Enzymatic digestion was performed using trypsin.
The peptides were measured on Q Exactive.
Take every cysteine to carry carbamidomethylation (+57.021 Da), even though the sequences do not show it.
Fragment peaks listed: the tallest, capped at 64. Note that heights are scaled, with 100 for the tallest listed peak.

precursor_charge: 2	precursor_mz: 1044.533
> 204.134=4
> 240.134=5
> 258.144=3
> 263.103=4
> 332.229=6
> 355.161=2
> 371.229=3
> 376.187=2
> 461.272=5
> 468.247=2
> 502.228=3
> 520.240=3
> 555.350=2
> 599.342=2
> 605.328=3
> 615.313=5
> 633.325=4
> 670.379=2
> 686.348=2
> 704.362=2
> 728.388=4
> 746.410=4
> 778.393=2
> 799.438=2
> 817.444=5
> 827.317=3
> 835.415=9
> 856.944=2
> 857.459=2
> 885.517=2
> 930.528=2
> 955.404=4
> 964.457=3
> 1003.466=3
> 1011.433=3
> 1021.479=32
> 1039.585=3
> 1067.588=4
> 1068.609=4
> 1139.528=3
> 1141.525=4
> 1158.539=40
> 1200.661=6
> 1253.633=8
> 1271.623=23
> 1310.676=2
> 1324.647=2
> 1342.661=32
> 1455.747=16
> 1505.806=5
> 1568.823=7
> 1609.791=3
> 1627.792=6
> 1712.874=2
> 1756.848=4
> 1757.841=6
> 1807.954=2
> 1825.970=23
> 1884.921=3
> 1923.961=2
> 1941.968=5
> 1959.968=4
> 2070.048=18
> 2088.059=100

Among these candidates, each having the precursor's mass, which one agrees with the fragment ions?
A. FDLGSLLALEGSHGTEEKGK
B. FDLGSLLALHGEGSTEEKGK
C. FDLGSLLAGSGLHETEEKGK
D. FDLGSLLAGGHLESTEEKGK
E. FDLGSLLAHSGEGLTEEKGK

Chosen: B (FDLGSLLALHGEGSTEEKGK). Ion matches (b and y): 23 for A, 28 for B, 21 for C, 23 for D and 21 for E.

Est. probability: 99%
Annotation:
- y2, 204.134
- int(EK-H2O), 240.134
- int(EK), 258.144
- b2, 263.103
- y3, 332.229
- int(LGSL), 371.229
- b3, 376.187
- y4, 461.272
- b5-H2O, 502.228
- b5, 520.240
- a6, 605.328
- b6-H2O, 615.313
- b6, 633.325
- b7, 746.410
- y7, 778.393
- b8-H2O, 799.438
- b8, 817.444
- y8, 835.415
- y17^2, 856.944
- b9, 930.528
- y9, 964.457
- y10-H2O, 1003.466
- y10, 1021.479
- b10, 1067.588
- y11, 1158.539
- y12, 1271.623
- b13, 1310.676
- y13-H2O, 1324.647
- y13, 1342.661
- y14, 1455.747
- y15, 1568.823
- b16-H2O, 1609.791
- b16, 1627.792
- y17, 1712.874
- b17, 1756.848
- b17 13C, 1757.841
- y18-H2O, 1807.954
- y18, 1825.970
- b18, 1884.921
- b19-H2O, 1923.961
- b19, 1941.968
- precursor, 2088.059